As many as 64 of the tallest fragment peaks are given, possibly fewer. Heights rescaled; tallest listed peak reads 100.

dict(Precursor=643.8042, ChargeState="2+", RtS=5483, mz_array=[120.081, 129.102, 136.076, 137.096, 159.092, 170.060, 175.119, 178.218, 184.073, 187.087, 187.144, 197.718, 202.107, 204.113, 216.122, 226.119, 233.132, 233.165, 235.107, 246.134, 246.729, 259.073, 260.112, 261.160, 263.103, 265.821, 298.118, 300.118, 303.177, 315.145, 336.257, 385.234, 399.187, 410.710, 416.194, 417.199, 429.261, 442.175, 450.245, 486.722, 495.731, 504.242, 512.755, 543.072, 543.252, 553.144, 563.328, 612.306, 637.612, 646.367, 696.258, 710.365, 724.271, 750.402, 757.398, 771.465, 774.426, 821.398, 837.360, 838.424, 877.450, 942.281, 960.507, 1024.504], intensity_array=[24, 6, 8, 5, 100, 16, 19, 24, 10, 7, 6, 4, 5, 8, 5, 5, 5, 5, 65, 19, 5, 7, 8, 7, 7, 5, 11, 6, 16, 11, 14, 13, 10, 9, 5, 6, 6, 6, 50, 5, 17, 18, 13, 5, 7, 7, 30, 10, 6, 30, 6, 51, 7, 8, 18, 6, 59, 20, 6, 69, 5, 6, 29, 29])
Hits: {"DFWQM(+15.99)IFQR": 0.99}
Mods: oxidation on M5 | Theoretical neutral mass: 1285.5914 Da | Precursor mass error: +1.9 ppm | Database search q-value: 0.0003 | Precursor neutral mass: 1285.594 Da
What each peak is: imm(W) (159.092); y6+ (838.424); a2+ (235.107); y6-CH4SO+ (774.426); y5+ (710.365); y3+ (450.245); y4+ (563.328); y5-CH4SO+ (646.367); y7+ (1024.504); y7-CH4SO+ (960.507); imm(F) (120.081); y6-NH3+ (821.398); y1+ (175.119); y7-NH3++ (504.242); y2+ (303.177); y7++ (512.755); internal-WQ (315.145); b5+ (724.271); b2+ (263.103); internal-IF (261.160); b6+ (837.360); internal-IF-CO (233.165)

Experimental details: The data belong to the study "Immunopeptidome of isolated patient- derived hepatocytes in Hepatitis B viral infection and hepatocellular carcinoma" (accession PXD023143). Sample source (organism): Homo sapiens. Experimental condition: extract: HLA-I bound peptides (immunoprecipitation). Peptides analyzed as is, no protease digest. Data were collected with HCD fragmentation on Orbitrap Fusion Lumos.